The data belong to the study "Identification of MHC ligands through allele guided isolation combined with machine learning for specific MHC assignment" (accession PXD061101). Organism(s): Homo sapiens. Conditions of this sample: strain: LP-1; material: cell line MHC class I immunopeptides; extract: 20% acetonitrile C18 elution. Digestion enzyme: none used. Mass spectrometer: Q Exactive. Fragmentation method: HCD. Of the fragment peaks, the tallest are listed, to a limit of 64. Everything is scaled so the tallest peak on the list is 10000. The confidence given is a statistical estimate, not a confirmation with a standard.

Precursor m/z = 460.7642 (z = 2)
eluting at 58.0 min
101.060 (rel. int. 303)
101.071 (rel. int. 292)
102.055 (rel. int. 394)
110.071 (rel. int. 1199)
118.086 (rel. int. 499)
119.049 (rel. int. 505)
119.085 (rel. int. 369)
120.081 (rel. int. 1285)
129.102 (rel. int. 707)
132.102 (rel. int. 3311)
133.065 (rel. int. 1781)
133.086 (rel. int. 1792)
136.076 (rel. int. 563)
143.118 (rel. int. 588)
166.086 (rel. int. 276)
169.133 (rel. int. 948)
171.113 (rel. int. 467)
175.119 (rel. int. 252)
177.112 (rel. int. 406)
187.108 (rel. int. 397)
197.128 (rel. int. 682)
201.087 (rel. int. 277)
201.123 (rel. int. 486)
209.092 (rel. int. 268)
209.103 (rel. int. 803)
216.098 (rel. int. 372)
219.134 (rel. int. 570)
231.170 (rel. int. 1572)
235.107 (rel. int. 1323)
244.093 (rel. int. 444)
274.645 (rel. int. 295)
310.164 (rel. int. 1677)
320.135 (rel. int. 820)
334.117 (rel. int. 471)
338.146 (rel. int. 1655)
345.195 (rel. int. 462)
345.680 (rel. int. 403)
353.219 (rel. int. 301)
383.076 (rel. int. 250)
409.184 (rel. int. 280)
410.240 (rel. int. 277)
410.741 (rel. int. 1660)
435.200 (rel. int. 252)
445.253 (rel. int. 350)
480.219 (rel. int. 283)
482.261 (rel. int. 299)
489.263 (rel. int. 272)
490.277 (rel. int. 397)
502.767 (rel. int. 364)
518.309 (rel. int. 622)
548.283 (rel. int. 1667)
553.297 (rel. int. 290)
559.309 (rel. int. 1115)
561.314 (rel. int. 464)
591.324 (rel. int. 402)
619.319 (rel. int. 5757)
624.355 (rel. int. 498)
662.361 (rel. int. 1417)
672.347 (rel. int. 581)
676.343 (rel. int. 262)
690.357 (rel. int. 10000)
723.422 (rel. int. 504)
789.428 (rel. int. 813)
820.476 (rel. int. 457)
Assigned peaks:
102.06 imm E
110.07 imm H
132.10 y1
143.12 internal-AV-CO
171.11 internal-AV
201.09 internal-AE
209.10 b2
231.17 y2
274.65 b5(2+)
310.16 b6(2+)
320.14 b3-H2O
338.15 b3
345.68 b7(2+)
353.22 internal-PLAA
435.20 b4
548.28 b5
591.32 a6
619.32 b6
662.36 a7
672.35 b7-H2O
690.36 b7
789.43 b8
First choice: HAEPLAAVL (very strong)
Mods: none; Elemental formula: C42H69N11O12; Precursor mass error: +1.2 ppm; Matched intensity: 59%; Bond coverage: 7 of 8; Protein: Pleckstrin homology domain-containing family M member 3 (PLEKHM3, Q6ZWE6); Species: Homo sapiens; Neutral mass: 919.514 Da; Order not shown by the fragments: H1-A2